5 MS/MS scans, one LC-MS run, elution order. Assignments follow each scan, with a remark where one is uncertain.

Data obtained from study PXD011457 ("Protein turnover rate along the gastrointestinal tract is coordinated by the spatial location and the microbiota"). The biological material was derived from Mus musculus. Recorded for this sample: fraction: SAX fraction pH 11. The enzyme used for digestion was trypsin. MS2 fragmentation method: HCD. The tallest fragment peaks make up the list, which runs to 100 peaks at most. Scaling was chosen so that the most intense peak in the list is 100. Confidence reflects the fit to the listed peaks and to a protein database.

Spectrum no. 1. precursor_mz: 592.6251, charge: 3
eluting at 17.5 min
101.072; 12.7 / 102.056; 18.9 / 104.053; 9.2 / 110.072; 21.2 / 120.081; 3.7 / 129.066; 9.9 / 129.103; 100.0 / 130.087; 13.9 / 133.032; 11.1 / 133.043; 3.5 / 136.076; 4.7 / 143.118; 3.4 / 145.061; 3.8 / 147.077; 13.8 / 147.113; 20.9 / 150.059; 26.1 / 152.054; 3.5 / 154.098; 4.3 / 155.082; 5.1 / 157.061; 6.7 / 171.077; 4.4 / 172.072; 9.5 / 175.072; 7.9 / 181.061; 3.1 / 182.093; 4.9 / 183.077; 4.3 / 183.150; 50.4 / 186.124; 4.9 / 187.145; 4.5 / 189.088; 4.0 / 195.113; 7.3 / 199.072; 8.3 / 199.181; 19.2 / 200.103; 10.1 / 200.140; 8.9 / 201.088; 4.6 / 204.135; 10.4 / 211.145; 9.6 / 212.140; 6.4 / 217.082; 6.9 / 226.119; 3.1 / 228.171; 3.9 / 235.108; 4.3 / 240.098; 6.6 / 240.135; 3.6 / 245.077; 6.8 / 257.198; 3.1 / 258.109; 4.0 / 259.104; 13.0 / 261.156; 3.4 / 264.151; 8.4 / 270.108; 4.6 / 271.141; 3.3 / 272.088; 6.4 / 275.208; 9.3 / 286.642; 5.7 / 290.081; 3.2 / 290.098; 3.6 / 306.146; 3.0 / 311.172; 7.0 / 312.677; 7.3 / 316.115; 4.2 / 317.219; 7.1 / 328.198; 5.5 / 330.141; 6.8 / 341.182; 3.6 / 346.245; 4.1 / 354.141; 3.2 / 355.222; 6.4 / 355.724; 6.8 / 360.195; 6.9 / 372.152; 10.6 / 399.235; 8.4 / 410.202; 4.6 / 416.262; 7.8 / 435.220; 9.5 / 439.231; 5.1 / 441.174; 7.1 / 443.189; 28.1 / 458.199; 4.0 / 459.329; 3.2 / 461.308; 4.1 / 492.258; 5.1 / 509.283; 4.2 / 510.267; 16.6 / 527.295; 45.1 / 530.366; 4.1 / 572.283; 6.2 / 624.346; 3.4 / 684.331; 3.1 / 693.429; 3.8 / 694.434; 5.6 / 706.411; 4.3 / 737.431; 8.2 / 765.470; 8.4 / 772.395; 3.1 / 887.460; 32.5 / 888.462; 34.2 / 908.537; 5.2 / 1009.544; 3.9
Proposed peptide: ESAVKQETESLHGSSGK at M+2
Reliability: 80%
Other possibilities: nothing close
Annotation: 129.103 y(1)-H2O | 110.072 imm(H) | 147.113 y(1) | 102.056 a(1) | 130.087 y(1)-NH3 | 101.072 imm(Q) | 204.135 y(2) | 435.220 y(5) | 199.072 b(2)-H2O | 217.082 b(2) | 572.283 y(6) | 286.642 y(6)^2 | 186.124 y(2)-H2O | 270.108 b(3)-H2O | 189.088 a(2)

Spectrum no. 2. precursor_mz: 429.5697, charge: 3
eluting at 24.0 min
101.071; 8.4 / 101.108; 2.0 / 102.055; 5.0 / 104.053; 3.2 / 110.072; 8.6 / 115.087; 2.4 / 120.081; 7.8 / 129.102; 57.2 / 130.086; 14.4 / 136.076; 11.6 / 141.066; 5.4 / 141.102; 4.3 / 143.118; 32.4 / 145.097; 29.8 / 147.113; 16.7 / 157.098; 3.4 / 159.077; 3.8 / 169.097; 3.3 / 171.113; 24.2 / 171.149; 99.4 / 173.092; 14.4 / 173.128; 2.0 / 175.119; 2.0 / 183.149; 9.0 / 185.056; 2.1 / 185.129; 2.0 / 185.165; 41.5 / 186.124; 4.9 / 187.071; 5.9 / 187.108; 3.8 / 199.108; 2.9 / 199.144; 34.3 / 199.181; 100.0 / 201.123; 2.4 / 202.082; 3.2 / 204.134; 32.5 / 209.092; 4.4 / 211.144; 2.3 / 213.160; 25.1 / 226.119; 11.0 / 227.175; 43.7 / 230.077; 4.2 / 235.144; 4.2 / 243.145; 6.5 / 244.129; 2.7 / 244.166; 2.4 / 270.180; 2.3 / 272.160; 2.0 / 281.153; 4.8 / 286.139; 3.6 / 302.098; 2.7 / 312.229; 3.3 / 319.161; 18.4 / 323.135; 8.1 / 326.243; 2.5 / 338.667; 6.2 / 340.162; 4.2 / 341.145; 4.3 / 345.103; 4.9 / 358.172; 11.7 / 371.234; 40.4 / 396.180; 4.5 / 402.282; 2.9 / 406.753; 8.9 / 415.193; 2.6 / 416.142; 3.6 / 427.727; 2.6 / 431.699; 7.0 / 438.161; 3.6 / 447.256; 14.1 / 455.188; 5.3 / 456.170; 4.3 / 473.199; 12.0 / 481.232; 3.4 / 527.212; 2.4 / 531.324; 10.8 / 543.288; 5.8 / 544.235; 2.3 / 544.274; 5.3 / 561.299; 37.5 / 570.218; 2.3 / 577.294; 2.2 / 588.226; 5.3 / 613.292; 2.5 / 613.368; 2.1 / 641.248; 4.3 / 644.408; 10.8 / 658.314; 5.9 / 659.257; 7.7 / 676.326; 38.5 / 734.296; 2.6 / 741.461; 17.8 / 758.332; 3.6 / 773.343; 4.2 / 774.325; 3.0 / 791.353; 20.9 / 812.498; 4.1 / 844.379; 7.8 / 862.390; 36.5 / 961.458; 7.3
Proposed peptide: ILVVADN[Deamidated]NKDGK
Reliability: 99%
Other possibilities: nothing close
Annotation: 199.181 a(2) | 129.102 y(1)-H2O | 227.175 b(2) | 676.326 y(6) | 561.299 y(5) | 862.390 y(8) | 204.134 y(2) | 791.353 y(7) | 319.161 y(3) | 147.113 y(1) | 130.086 y(1)-NH3 | 447.256 y(4) | 473.199 internal DN[Deamidated]NK | 358.172 internal N[Deamidated]NK | 844.379 y(8)-H2O | 961.458 y(9) | 431.699 y(8)^2 | 338.667 y(6)^2 | 658.314 y(6)-H2O | 543.288 y(5)-H2O | 544.274 y(5)-NH3 | 186.124 y(2)-H2O | 345.103 internal DN[Deamidated]N | 281.153 y(5)^2 | 396.180 y(7)^2 | 773.343 y(7)-H2O | 187.108 y(2)-NH3 | 416.142 internal ADN[Deamidated]N | 286.139 internal VAD | 481.232 y(9)^2 | 312.229 internal LVV | 774.325 y(7)-NH3 | 302.098 internal ADN[Deamidated] | 415.193 internal NKDG | 326.243 b(3) | 270.180 internal VVA | 101.108 imm(K)

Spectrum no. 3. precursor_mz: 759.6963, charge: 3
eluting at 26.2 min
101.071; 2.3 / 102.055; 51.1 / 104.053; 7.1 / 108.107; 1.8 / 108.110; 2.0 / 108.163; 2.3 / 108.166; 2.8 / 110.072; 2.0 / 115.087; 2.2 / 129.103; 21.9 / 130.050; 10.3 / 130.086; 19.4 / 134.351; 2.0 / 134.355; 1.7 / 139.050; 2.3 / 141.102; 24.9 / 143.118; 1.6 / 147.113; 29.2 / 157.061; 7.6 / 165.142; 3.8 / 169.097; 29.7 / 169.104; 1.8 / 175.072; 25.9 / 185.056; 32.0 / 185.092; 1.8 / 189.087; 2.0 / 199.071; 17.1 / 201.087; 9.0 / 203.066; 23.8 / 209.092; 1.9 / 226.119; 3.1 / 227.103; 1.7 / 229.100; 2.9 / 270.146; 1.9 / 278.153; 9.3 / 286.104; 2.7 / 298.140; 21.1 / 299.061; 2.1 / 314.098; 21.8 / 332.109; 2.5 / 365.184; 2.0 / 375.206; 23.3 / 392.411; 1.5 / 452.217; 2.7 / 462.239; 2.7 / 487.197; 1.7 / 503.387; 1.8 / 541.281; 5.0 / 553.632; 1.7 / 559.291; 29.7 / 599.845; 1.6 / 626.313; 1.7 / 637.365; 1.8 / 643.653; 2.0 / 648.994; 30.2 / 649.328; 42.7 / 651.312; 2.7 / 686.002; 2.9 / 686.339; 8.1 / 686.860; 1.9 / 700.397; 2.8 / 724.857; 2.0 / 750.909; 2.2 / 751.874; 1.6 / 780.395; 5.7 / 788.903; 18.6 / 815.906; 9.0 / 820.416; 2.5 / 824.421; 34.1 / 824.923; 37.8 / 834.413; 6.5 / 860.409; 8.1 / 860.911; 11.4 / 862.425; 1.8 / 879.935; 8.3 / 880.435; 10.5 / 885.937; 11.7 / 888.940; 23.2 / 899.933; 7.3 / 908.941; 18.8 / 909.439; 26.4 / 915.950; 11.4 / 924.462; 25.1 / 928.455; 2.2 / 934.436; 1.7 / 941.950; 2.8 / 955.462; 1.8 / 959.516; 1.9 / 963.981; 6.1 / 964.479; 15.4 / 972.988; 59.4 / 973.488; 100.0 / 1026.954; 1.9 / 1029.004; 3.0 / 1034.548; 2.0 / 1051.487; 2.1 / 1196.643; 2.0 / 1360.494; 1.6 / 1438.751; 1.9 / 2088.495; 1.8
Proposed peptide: DSEPAEAGGIQRGNSRAGASSMK at M+1
Reliability: 99%
Other possibilities: nothing close
Annotation: 973.488 y(20)^2 iso1 | 972.988 y(20)^2 | 102.055 imm(E) | 649.328 y(20)^3 iso1 | 824.923 y(17)^2 iso1 | 824.421 y(17)^2 | 185.056 b(2)-H2O | 648.994 y(20)^3 | 147.113 y(1) | 175.072 a(2) | 924.462 y(19)^2 | 203.066 b(2) | 888.940 y(18)^2 | 129.103 y(1)-H2O | 314.098 b(3)-H2O | 298.140 internal EPA | 130.086 y(1)-NH3 | 788.903 y(16)^2 | 964.479 y(20)-NH3^2 | 915.950 y(19)-NH3^2 | 880.435 y(18)-NH3^2 | 278.153 y(2) | 815.906 y(17)-NH3^2 | 879.935 y(18)-H2O^2 | 104.053 imm(M) | 963.981 y(20)-H2O^2 | 780.395 y(16)-NH3^2 | 1029.004 y(21)-NH3^2 | 651.312 y(7) | 452.217 y(4) | 332.109 b(3) | 101.071 imm(Q) | 365.184 y(3) | 751.874 y(15)-NH3^2

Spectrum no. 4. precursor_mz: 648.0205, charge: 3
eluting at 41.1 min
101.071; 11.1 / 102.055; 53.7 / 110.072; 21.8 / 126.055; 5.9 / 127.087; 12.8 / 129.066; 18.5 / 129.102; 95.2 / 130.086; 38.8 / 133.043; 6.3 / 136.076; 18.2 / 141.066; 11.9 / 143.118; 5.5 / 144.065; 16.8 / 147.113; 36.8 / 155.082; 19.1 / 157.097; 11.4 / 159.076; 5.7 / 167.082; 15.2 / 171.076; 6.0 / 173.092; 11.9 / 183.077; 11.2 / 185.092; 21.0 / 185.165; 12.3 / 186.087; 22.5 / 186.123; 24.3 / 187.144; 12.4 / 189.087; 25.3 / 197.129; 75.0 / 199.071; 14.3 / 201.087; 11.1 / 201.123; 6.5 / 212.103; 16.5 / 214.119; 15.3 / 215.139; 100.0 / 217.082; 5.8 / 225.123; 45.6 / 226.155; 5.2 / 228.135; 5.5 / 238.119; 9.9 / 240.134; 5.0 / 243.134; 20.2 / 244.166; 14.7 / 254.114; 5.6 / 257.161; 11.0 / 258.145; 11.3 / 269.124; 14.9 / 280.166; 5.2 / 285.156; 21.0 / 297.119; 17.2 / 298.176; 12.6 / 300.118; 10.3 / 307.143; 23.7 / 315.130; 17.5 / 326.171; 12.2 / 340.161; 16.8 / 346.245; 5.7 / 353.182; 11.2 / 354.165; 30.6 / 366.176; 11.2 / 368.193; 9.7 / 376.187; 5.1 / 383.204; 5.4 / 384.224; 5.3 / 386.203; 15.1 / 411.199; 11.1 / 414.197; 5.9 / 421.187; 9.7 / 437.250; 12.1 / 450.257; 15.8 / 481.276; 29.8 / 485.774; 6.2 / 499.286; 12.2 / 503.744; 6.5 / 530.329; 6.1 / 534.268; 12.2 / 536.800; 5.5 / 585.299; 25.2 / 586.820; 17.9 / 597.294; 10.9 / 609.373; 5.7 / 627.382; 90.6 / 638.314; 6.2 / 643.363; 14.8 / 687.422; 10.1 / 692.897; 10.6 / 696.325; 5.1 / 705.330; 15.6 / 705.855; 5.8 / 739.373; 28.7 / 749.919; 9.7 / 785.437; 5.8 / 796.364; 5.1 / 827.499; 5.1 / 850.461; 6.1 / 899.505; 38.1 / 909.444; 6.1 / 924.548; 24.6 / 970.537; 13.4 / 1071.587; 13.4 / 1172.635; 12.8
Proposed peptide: ELEANVLTTAPDRKQQK at M+1
Reliability: 99%
Other possibilities: nothing close
Annotation: 215.139 a(2) | 129.102 y(1)-H2O | 102.055 a(1) | 225.123 b(2)-H2O | 130.086 y(1)-NH3 | 899.505 y(7) | 147.113 y(1) | 354.165 b(3)-H2O | 285.156 internal ANV | 243.134 b(2) | 586.820 y(10)^2 | 315.130 internal EAN | 297.119 internal EAN-H2O | 450.257 y(7)^2 | 386.203 y(3)-NH3 | 643.363 y(11)^2 | 1071.587 y(9) | 970.537 y(8) | 1172.635 y(10) | 258.145 y(2)-NH3 | 101.071 imm(Q) | 257.161 y(2)-H2O | 692.897 y(12)^2 | 687.422 y(5) | 749.919 y(13)^2 | 485.774 y(8)^2 | 638.314 b(6)-H2O | 414.197 internal EANV | 705.855 b(13)^2 | 785.437 y(14)^2

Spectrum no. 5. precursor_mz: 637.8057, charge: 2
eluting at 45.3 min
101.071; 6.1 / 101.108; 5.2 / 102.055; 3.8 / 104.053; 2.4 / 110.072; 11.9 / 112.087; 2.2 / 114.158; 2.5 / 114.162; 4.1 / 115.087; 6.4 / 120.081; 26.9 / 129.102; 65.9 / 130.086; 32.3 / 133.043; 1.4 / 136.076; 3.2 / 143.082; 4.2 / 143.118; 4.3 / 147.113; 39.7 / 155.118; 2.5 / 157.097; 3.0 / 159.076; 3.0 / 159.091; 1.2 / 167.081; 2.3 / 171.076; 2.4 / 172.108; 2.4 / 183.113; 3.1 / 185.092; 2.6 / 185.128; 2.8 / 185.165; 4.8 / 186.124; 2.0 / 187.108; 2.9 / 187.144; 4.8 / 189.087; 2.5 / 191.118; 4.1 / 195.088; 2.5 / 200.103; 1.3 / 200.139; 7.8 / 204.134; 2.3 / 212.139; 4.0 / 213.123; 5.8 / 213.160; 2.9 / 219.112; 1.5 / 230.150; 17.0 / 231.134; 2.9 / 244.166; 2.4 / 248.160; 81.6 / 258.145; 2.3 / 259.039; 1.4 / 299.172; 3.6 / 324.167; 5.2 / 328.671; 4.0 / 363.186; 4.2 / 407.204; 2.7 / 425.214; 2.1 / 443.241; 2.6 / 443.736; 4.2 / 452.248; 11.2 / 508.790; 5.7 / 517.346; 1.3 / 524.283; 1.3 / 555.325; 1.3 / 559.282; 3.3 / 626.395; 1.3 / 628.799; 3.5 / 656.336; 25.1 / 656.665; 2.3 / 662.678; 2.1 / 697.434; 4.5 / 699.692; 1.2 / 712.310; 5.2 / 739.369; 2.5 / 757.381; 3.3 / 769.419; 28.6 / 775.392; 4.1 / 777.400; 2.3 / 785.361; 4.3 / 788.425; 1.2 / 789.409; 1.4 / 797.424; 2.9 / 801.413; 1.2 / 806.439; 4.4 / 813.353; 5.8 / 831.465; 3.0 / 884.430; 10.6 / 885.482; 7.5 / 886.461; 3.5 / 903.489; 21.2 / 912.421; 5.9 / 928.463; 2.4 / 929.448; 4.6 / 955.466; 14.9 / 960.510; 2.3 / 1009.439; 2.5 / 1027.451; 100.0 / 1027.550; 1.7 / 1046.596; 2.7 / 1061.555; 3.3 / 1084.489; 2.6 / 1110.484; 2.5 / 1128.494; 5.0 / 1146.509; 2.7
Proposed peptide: C[Pyro-carbamidomethyl]DLPSRTVDTK
Reliability: 75%
Other possibilities: nothing close
Annotation: 1027.451 b(9) | 248.160 y(2) | 129.102 y(1)-H2O | 147.113 y(1) | 130.086 y(1)-NH3 | 656.336 internal PSRTVD | 903.489 y(8) | 230.150 y(2)-H2O | 452.248 y(8)^2 | 884.430 a(8) | 885.482 y(8)-H2O | 912.421 b(8) | 813.353 b(7) | 508.790 y(9)^2 | 101.108 imm(K) | 712.310 b(6) | 1128.494 b(10) | 806.439 y(7) | 785.361 a(7) | 363.186 y(3) | 443.736 y(8)-NH3^2 | 886.461 y(8)-NH3 | 628.799 p-H2O^2 | 157.097 internal PS-CO | 231.134 y(2)-NH3 | 443.241 y(8)-H2O^2 | 185.092 internal PS | 1110.484 b(10)-H2O | 1009.439 b(9)-H2O | 167.081 internal PS-H2O | 112.087 imm(R-NH3) | 789.409 y(7)-NH3 | 259.039 b(2) | 788.425 y(7)-H2O